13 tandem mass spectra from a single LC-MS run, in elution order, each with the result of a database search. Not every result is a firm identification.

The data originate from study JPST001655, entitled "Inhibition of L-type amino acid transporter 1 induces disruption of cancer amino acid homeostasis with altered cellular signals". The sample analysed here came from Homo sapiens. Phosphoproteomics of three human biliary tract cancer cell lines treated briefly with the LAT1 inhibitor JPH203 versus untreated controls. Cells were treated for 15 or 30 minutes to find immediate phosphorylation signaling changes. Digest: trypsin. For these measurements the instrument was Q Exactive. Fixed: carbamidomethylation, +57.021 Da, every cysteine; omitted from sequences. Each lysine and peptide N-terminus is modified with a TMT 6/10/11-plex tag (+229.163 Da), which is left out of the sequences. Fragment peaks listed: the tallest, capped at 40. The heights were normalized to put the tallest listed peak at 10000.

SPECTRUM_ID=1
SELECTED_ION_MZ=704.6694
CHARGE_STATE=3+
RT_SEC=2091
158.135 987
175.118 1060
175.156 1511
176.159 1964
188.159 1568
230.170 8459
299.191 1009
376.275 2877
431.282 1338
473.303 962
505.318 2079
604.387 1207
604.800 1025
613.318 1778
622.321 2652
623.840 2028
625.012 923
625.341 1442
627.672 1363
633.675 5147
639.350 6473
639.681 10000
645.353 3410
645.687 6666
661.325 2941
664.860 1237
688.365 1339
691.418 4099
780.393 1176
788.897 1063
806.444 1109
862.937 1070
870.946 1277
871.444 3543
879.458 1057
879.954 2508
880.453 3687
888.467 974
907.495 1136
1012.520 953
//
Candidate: SRS(+79.97)GS(+79.97)QGRTDSVEK (0.35); else S(+79.97)RS(+79.97)GSQGRTDSVEK (0.20); else S(+79.97)RSGS(+79.97)QGRTDSVEK (0.10); else SRS(+79.97)GSQGRT(+79.97)DSVEK (0.05)
Matched peaks (first sequence):
y1: 376.275
y2: 505.318
y3: 604.387
y4: 691.418
y5: 806.444
y6: 907.495
b2: 473.303
intact tag: 230.170

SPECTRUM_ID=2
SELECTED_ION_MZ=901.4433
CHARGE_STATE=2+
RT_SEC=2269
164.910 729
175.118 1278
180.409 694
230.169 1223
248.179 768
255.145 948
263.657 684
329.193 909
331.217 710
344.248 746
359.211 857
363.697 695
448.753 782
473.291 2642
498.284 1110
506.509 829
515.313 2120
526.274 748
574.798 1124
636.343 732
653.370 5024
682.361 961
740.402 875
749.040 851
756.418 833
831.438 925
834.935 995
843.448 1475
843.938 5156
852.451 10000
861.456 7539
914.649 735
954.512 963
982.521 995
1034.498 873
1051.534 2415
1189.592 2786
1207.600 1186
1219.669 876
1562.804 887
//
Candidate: ERPSGPES(+79.97)PVQGPR (0.98)
Matched peaks:
y1: 175.118
y3: 329.193
y6: 653.370
b1: 359.211
b2: 515.313
b5: 756.418
b7: 982.521
y2-NH3: 255.145
y6-NH3: 636.343
y12-H3PO4: 1189.592
b2-NH3: 498.284
b8-H3PO4: 1051.534
b8-H3PO4++: 526.274
b9-H3PO4++: 574.798
a1: 331.217
a7: 954.512
prec-H3PO4++: 852.451
intact tag: 230.169

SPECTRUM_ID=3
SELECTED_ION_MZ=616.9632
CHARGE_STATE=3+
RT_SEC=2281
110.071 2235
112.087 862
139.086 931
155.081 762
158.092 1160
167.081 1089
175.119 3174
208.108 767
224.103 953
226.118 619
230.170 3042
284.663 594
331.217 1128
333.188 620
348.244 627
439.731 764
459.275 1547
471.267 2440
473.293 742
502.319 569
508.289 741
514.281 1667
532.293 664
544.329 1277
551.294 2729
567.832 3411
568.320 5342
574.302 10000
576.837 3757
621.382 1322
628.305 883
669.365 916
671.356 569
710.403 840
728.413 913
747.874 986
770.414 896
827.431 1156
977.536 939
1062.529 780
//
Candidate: TQDPSS(+79.97)PGTTPPQAR (0.80); else TQDPS(+79.97)SPGTTPPQAR (0.15)
Matched peaks (first sequence):
y1: 175.119
y4: 471.267
y5: 568.320
y5++: 284.663
y6: 669.365
y7: 770.414
y8: 827.431
b1: 331.217
b2: 459.275
b3: 574.302
b4: 671.356
y1-NH3: 158.092
y5-NH3: 551.294
PG internal: 155.081
PQ internal: 226.118
imm. R-NH3: 112.087
intact tag: 230.170

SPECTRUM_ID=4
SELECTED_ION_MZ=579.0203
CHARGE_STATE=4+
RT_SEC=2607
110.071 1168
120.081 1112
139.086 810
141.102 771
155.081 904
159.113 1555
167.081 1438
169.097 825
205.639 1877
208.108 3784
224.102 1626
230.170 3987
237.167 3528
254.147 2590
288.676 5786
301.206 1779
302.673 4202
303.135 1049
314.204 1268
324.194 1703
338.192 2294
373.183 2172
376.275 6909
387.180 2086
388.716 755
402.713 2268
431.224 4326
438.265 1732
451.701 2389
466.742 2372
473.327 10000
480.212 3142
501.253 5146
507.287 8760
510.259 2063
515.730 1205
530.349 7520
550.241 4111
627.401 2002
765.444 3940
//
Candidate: AHS(+79.97)PAEGASVESSS(+79.97)PGPK (0.40); else AHS(+79.97)PAEGASVES(+79.97)SSPGPK (0.25); else AHS(+79.97)PAEGASVESS(+79.97)SPGPK (0.15); else AHS(+79.97)PAEGAS(+79.97)VESSSPGPK (0.15)
Matched peaks (first sequence):
y1: 376.275
y2: 473.327
y2++: 237.167
y3: 530.349
y4: 627.401
y4++: 314.204
b1: 301.206
b2: 438.265
b3++: 303.135
b5++: 387.180
b6++: 451.701
b7++: 480.212
b8++: 515.730
b3-H3PO4: 507.287
b3-H3PO4++: 254.147
b4-H3PO4++: 302.673
b5-H3PO4++: 338.192
b6-H3PO4++: 402.713
b7-H3PO4++: 431.224
b8-H3PO4++: 466.742
b9-H3PO4++: 510.259
b9-H2O++: 550.241
PA-CO internal: 141.102
PG internal: 155.081
PA internal: 169.097
imm. H: 110.071
intact tag: 230.170

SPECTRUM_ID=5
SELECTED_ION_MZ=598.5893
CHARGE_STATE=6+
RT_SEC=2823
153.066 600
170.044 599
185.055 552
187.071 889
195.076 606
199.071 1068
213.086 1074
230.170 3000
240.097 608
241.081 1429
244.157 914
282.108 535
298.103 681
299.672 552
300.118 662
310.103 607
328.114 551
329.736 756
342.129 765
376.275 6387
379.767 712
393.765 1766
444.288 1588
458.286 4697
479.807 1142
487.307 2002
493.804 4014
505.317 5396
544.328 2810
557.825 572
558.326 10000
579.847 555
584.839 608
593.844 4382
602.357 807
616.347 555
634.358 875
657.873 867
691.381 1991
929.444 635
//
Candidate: KAQEAEAQS(+79.97)EDDDEDT(+79.97)EEEQGEEK (0.99)
Matched peaks:
y1: 376.275
y2: 505.317
y3: 634.358
y4: 691.381
b2++: 329.736
b3++: 393.765
b4++: 458.286
b5++: 493.804
b6++: 558.326
b7++: 593.844
b8++: 657.873
y2-H2O: 487.307
y2-H2O++: 244.157
y3-H2O: 616.347
b7-H2O++: 584.839
b13-H3PO4++: 929.444
GE internal: 187.071
intact tag: 230.170

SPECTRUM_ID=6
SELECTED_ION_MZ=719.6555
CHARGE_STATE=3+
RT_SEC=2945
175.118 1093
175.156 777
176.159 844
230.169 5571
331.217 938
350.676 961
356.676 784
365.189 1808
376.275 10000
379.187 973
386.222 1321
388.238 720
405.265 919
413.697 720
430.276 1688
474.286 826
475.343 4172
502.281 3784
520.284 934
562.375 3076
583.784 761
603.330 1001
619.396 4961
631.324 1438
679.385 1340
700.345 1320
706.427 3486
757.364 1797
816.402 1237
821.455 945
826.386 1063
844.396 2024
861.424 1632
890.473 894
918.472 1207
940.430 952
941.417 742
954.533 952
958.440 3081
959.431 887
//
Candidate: TGNES(+79.97)GSNLS(+79.97)DSGSVK (0.98)
Matched peaks:
y1: 376.275
y2: 475.343
y3: 562.375
y4: 619.396
y5: 706.427
y6: 821.455
b1: 331.217
b2: 388.238
b3: 502.281
b4: 631.324
y7-H3PO4: 890.473
b5-H3PO4: 700.345
b6-H3PO4: 757.364
b7-H3PO4: 844.396
b8-H3PO4: 958.440
a3: 474.286
a4: 603.330
intact tag: 230.169

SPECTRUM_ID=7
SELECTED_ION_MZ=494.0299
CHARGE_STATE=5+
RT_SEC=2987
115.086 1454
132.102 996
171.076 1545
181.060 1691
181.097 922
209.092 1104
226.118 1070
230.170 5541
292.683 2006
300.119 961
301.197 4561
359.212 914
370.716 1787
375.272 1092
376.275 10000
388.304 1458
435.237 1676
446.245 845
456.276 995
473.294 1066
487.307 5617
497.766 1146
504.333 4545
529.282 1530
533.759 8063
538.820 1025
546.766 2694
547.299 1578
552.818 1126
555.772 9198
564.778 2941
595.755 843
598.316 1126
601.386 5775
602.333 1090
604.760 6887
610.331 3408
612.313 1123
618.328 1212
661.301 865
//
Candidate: SRPTS(+79.97)EGS(+79.97)DIESTEPQK (0.60); else SRPT(+79.97)SEGS(+79.97)DIESTEPQK (0.30)
Matched peaks (first sequence):
y1: 376.275
y2: 504.333
y3: 601.386
y3++: 301.197
y2-NH3: 487.307
y3-NH3++: 292.683
b2-NH3: 456.276
b5-H3PO4++: 370.716
b6-H3PO4++: 435.237
b9-H3PO4++: 604.760
b10-H3PO4++: 661.301
PQ internal: 226.118
intact tag: 230.170

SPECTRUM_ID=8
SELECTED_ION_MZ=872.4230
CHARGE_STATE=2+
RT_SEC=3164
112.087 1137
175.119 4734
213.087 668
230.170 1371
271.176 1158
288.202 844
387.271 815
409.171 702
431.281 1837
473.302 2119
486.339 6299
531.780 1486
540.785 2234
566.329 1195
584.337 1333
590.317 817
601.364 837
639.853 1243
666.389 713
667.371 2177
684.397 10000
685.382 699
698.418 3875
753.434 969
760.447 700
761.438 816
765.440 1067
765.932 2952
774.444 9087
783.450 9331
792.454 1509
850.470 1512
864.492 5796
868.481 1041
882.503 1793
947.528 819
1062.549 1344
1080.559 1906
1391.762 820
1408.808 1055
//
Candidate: SRQT(+79.97)PS(+79.97)PDVVLR (0.95)
Matched peaks:
y1: 175.119
y2: 288.202
y3: 387.271
y4: 486.339
y6: 698.418
b2: 473.302
b3: 601.364
y2-NH3: 271.176
y8-H3PO4: 864.492
b3-NH3: 584.337
b4-H3PO4: 684.397
PD internal: 213.087
imm. R-NH3: 112.087
intact tag: 230.170

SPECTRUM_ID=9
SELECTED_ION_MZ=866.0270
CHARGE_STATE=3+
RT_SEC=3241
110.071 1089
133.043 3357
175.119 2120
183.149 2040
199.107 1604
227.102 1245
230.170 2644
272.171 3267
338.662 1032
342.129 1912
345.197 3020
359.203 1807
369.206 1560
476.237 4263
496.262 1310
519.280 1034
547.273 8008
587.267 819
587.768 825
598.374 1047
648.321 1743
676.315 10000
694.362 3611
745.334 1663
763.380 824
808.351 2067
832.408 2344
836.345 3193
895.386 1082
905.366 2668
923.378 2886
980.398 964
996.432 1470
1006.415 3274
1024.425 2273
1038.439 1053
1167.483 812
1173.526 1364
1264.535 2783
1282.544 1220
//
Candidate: DMAECSTPLPEDCS(+79.97)PTHSPR (0.99)
Matched peaks:
y1: 175.119
y2: 272.171
y3: 359.203
y4: 496.262
y6: 694.362
b1: 345.197
b2: 476.237
b3: 547.273
b4: 676.315
b5: 836.345
b6: 923.378
b7: 1024.425
y7-H3PO4: 763.380
y9-H3PO4: 1038.439
y10-H3PO4: 1167.483
y11-H3PO4: 1264.535
b6-H2O: 905.366
b7-H2O: 1006.415
a3: 519.280
a4: 648.321
a5: 808.351
a6: 895.386
a7: 996.432
TP internal: 199.107
PE internal: 227.102
PED internal: 342.129
imm. H: 110.071
imm. C(cam): 133.043
intact tag: 230.170

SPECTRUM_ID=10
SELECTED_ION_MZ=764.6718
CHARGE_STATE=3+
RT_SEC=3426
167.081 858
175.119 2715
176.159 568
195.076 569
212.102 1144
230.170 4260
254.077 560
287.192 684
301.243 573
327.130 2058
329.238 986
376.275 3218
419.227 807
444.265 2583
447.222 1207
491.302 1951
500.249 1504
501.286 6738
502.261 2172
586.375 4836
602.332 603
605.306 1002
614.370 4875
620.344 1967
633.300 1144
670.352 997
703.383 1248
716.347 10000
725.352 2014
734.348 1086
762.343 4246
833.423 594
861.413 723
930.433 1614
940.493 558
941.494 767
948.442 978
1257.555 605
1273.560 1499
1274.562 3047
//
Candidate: VDGIPNDS(+79.97)SDSEM(+15.99)EDK (0.40); else VDGIPNDSS(+79.97)DSEM(+15.99)EDK (0.30); else VDGIPNDSSDS(+79.97)EM(+15.99)EDK (0.30)
Matched peaks (first sequence):
y1: 376.275
y2: 491.302
y3: 620.344
b1: 329.238
b2: 444.265
b3: 501.286
b4: 614.370
b7: 940.493
y3-H2O: 602.332
y4-CH4SO: 703.383
a1: 301.243
a4: 586.375
PND internal: 327.130
intact tag: 230.170

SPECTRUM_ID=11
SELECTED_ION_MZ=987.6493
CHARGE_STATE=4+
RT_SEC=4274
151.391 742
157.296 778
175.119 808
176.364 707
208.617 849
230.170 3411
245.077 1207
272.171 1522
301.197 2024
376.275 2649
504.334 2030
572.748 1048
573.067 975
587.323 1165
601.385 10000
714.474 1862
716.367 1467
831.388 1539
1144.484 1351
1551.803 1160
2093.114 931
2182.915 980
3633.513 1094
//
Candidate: EVEEDS(+79.97)EDEEM(+15.99)SEDEEDDS(+79.97)SGEEVVIPQK (0.30); else EVEEDS(+79.97)EDEEM(+15.99)S(+79.97)EDEEDDSSGEEVVIPQK (0.30); else EVEEDS(+79.97)EDEEM(+15.99)SEDEEDDSS(+79.97)GEEVVIPQK (0.30)
Matched peaks (first sequence):
y1: 376.275
y2: 504.334
y3: 601.385
y3++: 301.197
y4: 714.474
b3: 587.323
b4: 716.367
b5: 831.388
b8-H3PO4: 1144.484
ED internal: 245.077
intact tag: 230.170

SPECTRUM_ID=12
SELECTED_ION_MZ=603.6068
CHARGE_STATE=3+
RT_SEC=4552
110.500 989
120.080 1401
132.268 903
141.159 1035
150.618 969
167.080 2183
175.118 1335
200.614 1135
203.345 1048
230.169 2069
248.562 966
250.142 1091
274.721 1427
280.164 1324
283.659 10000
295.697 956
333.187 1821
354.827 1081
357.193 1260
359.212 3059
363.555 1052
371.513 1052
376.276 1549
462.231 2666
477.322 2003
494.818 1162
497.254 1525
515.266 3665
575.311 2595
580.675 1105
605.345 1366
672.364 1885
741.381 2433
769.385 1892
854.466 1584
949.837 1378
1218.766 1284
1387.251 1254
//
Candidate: ESS(+79.97)PFLS(+79.97)PLEASR (0.75); else ES(+79.97)SPFLS(+79.97)PLEASR (0.20)
Matched peaks (first sequence):
y1: 175.118
y3: 333.187
y4: 462.231
y5: 575.311
y6: 672.364
b1: 359.212
y7-H3PO4: 741.381
y8-H3PO4: 854.466
b3-H3PO4: 515.266
imm. F: 120.080
intact tag: 230.169

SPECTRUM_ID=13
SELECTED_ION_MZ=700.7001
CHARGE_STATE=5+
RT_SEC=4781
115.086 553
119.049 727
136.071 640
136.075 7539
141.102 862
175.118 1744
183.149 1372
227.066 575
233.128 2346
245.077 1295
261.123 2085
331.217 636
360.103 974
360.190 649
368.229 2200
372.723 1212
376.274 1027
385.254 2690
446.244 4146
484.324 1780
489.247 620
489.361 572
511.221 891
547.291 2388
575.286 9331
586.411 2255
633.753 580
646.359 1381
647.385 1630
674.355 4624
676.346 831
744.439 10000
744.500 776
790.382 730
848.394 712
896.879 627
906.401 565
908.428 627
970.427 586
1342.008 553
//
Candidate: TDEVPAGGS(+79.97)RS(+79.97)EAEDEDDEDYVPYVPLR (0.75); else TDEVPAGGS(+79.97)RSEAEDEDDEDY(+79.97)VPYVPLR (0.05); else TDEVPAGGSRS(+79.97)EAEDEDDEDY(+79.97)VPYVPLR (0.05)
Matched peaks (first sequence):
y1: 175.118
y3: 385.254
y4: 484.324
y5: 647.385
y6: 744.439
y6++: 372.723
b1: 331.217
b2: 446.244
b3: 575.286
b4: 674.355
y3-NH3: 368.229
b15-H3PO4++: 896.879
a3: 547.291
a4: 646.359
DE-H2O internal: 227.066
PY-CO internal: 233.128
DE internal: 245.077
PY internal: 261.123
DED internal: 360.103
YVP internal: 360.190
imm. Y: 136.075